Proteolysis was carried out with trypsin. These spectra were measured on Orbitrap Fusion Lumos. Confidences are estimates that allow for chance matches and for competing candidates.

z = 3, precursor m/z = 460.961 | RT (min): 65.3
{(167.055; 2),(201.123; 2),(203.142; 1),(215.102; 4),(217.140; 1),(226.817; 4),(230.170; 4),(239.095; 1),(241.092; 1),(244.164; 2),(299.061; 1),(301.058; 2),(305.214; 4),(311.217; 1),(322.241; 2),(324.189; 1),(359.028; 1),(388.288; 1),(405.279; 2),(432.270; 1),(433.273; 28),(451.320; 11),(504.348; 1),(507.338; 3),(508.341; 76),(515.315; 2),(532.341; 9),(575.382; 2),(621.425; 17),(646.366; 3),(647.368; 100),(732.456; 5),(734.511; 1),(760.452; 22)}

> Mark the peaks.
215.102 -> internal-VD, 305.214 -> intact tag, 311.217 -> y(3)++, 405.279 -> a(1)+, 433.273 -> b(1)+, 451.320 -> y(1)+, 504.348 -> a(2)+, 508.341 -> y(2)+, 515.315 -> b(2)-NH3+, 532.341 -> b(2)+, 621.425 -> y(3)+, 647.368 -> b(3)+, 732.456 -> a(4)+, 734.511 -> y(4)+, 760.452 -> b(4)+

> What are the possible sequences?
(+304.21)-QVDILGK(+304.21)
Confidence: 0.95
Other contenders: -

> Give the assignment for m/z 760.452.
m/z 760.452, ion b(4)+, the first 4 residues (QVDI), charge 1+.

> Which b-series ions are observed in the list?
b1, b2, b3 and b4.

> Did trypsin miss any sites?
Zero missed sites.

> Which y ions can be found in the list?
y1, y2, y3 and y4.